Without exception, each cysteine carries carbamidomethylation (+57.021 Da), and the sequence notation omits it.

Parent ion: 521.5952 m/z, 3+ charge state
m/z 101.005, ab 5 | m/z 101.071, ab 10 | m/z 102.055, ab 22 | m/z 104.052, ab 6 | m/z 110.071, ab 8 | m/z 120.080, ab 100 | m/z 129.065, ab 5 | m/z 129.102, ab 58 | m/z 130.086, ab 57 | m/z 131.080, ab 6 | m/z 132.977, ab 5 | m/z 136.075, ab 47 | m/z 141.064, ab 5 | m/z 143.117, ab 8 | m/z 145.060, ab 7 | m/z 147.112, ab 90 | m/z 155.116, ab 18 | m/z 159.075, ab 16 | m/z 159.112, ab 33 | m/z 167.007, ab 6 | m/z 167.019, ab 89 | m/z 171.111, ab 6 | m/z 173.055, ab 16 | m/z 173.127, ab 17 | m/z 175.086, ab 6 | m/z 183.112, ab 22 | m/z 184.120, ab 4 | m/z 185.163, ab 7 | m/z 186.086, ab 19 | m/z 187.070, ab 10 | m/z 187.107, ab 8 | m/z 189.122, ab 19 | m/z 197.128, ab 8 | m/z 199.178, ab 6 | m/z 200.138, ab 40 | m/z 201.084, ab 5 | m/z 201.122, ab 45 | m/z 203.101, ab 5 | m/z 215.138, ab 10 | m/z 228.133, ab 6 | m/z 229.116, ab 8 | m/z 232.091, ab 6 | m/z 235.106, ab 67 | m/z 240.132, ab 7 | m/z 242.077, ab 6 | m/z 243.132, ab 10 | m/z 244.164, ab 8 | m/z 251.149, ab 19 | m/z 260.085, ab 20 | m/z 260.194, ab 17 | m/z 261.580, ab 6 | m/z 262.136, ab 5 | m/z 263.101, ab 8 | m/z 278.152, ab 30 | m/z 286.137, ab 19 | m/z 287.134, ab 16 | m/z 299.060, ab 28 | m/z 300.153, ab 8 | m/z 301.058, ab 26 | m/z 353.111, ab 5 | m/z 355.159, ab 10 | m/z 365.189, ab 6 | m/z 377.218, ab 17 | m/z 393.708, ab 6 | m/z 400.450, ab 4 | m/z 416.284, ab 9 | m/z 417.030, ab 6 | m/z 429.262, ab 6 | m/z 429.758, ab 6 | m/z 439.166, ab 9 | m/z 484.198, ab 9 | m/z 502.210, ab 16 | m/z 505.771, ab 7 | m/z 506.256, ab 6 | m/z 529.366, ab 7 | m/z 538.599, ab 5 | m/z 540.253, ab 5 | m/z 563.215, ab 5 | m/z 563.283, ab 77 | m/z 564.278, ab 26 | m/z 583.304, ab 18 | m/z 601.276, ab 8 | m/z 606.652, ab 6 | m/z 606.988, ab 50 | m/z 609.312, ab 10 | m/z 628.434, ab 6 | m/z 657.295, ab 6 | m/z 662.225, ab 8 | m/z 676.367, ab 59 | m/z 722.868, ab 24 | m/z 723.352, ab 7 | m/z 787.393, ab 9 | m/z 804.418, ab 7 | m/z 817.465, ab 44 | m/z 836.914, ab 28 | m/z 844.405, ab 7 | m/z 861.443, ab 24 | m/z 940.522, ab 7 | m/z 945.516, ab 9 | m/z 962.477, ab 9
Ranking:
* DGSLEVTGQLGEVMK | high
Modifications: none
Calculated monoisotopic mass: 1561.7658 Da
Bonds covered: 12 of 14
Precursor neutral mass: 1561.764 Da
Residues the ladder does not order: D1-G2, L4-E5
Annotation: y1 (147.112), y5 (563.283), y6 (676.367), y1-H2O (129.102), y1-NH3 (130.086), y2 (278.152), y8 (861.443), imm. E (102.055), b3 (260.085), internal GEV (286.137), y3 (377.218), internal TGQ (287.134), b2 (173.055), b5 (502.210), b4-H2O (355.159), imm. Q (101.071), b5-H2O (484.198), y7-NH3 (787.393), y9 (962.477), b6 (601.276), internal LGE (300.153), y7 (804.418), y8-NH3 (844.405), a2 (145.060), imm. M (104.052), a3 (232.091), b3-H2O (242.077), y7-H2O^2 (393.708), y4 (506.256)

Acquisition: Source species: Homo sapiens. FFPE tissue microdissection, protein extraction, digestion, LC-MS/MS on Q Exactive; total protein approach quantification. The sample: material: colorectal tissue, microdissected cells (FFPE); clinical group: adenoma. Peptides were generated by digestion with trypsin. Fragmented using HCD.